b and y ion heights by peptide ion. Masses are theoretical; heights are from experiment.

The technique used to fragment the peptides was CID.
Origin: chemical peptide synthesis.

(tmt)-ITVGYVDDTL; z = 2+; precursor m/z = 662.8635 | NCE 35
862.524; 100 <b6>
763.455; 72 <b5>
562.272; 61 <y5>
343.254; 39 <b1>
543.370; 39 <b3>
1092.578; 39 <b8>
463.203; 33 <y4>
982.473; 33 <y9>
782.357; 28 <y7>
444.302; 22 <b2>
600.392; 22 <b4>
977.551; 22 <b7>
233.150; 11 <y2>
881.425; 11 <y8>
348.177; 6 <y3>
725.335; 6 <y6>

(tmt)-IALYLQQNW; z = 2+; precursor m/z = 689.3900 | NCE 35
527.375; 100 <b3>
851.405; 76 <y6>
931.581; 58 <b6>
803.523; 47 <b5>
1059.640; 42 <b7>
414.291; 32 <b2>
575.257; 21 <y4>
1035.526; 21 <y8>
343.254; 18 <b1>
447.199; 18 <y3>
319.140; 16 <y2>
964.489; 13 <y7>
1173.683; 13 <b8>

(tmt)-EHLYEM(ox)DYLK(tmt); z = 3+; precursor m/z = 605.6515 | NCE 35
582.266; 100 <b7^2>
489.360; 70 <y2>
663.797; 66 <b8^2>
376.276; 57 <y1>
524.752; 33 <b6^2>
720.339; 30 <b9^2>
652.423; 25 <y3>
496.272; 24 <b2>
767.450; 22 <y4>
451.234; 17 <b5^2>
772.419; 17 <b4>
609.356; 9 <b3>
457.746; 8 <y5^2>
901.462; 8 <b5>
386.713; 7 <b4^2>
248.639; 5 <b2^2>
522.268; 5 <y6^2>
660.341; 5 <y8^2>
914.485; 5 <y5>
305.182; 4 <b3^2>
359.213; 4 <b1>
1043.528; 4 <y6>
728.871; 2 <y9^2>

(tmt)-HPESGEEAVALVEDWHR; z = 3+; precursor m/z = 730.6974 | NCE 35
533.754; 100 <b8^2>
618.807; 72 <b10^2>
583.288; 51 <b9^2>
498.257; 42 <y3>
841.395; 35 <y6>
742.327; 23 <y5>
954.479; 23 <y7>
1025.516; 23 <y8>
1008.487; 15 <b16^2>
613.284; 14 <y4>
846.918; 14 <b14^2>
912.432; 13 <y16^2>
675.349; 12 <b11^2>
367.229; 9 <b1>
1066.500; 9 <b8>
433.714; 8 <b6^2>
593.324; 6 <b3>
680.357; 6 <b4>
477.743; 5 <y7^2>
513.262; 5 <y8^2>
1124.585; 5 <y9>
598.315; 4 <y10^2>
789.404; 4 <b13^2>
799.384; 4 <y14^2>
995.463; 4 <b7>
1165.569; 4 <b9>
1236.606; 4 <b10>
421.201; 3 <y6^2>
562.796; 3 <y9^2>
662.836; 3 <y11^2>
866.421; 3 <b6>
1195.622; 3 <y10>
312.178; 2 <y2>
369.193; 2 <b5^2>
464.282; 2 <b2>
939.957; 2 <b15^2>
340.682; 1 <b4^2>
371.667; 1 <y5^2>
737.378; 1 <b5>
755.868; 1 <y13^2>
863.905; 1 <y15^2>

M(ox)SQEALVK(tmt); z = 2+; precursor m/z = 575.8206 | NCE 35
376.276; 100 <y1>
475.344; 79 <y2>
775.365; 44 <b7>
588.428; 40 <y3>
659.465; 35 <y4>
676.297; 34 <b6>
563.213; 25 <b5>
788.508; 18 <y5>
492.176; 15 <b4>
363.133; 10 <b3>
458.787; 6 <y6^2>
235.075; 4 <b2>
502.303; 3 <y7^2>
916.567; 3 <y6>
330.236; 2 <y4^2>

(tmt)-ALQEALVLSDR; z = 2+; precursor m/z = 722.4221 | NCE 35
1269.725; 100 <b10>
954.582; 97 <b7>
855.514; 94 <b6>
671.393; 77 <b4>
773.452; 72 <y7>
742.430; 68 <b5>
1143.637; 61 <y10>
1030.553; 51 <y9>
1067.666; 46 <b8>
301.207; 43 <b1>
414.291; 41 <b2>
542.350; 38 <b3>
902.494; 38 <y8>
490.262; 22 <y4>
589.330; 20 <y5>
702.414; 18 <y6>
377.178; 10 <y3>
1154.698; 9 <b9>
572.322; 5 <y10^2>
290.146; 3 <y2>
387.229; 1 <y7^2>
515.780; 1 <y9^2>

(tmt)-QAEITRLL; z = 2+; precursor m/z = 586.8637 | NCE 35
464.774; 100 <b6^2>
558.308; 53 <b3>
671.393; 38 <b4>
815.499; 37 <y7>
615.419; 32 <y5>
521.316; 28 <b7^2>
358.229; 22 <b1>
772.440; 14 <b5>
429.266; 11 <b2>
744.461; 11 <y6>
502.335; 7 <y4>
401.287; 5 <y3>
245.186; 3 <y2>

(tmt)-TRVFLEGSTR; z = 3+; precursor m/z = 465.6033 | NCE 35
420.220; 100 <y4>
549.263; 84 <y5>
610.845; 45 <b9^2>
662.347; 41 <y6>
488.295; 39 <b6^2>
244.163; 38 <b2^2>
560.322; 33 <b8^2>
175.119; 25 <y1>
367.232; 23 <b4^2>
516.806; 23 <b7^2>
423.774; 22 <b5^2>
809.415; 14 <y7>
532.796; 10 <y9^2>
908.484; 10 <y8>
293.697; 9 <b3^2>
363.199; 9 <y3>
331.218; 7 <b1>
276.167; 6 <y2>
487.319; 6 <b2>
586.387; 3 <b3>
733.456; 3 <b4>
846.540; 3 <b5>
1032.604; 1 <b7>
1119.636; 1 <b8>

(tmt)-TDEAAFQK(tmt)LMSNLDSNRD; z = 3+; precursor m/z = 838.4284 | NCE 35
1012.032; 100 <b14^2>
1034.520; 54 <y16^2>
491.221; 32 <y4>
731.919; 21 <b9^2>
797.439; 20 <b10^2>
675.377; 19 <b8^2>
897.977; 14 <b12^2>
898.962; 14 <y13^2>
446.245; 13 <b2>
717.362; 13 <b5>
761.398; 13 <y11^2>
969.999; 13 <y15^2>
825.428; 11 <y12^2>
575.287; 7 <b3>
1051.447; 7 <y9>
606.248; 6 <y5>
920.407; 6 <y8>
954.519; 6 <b13^2>
1112.570; 6 <b16^2>
646.325; 5 <b4>
719.332; 5 <y6>
934.480; 5 <y14^2>
1092.034; 5 <y17^2>
1164.531; 5 <y10>
864.430; 4 <b6>
992.489; 4 <b7>
1055.548; 4 <b15^2>
1867.953; 3 <y14>
840.955; 2 <b11^2>
1349.747; 2 <b8>
1521.789; 2 <y11>
331.218; 1 <b1>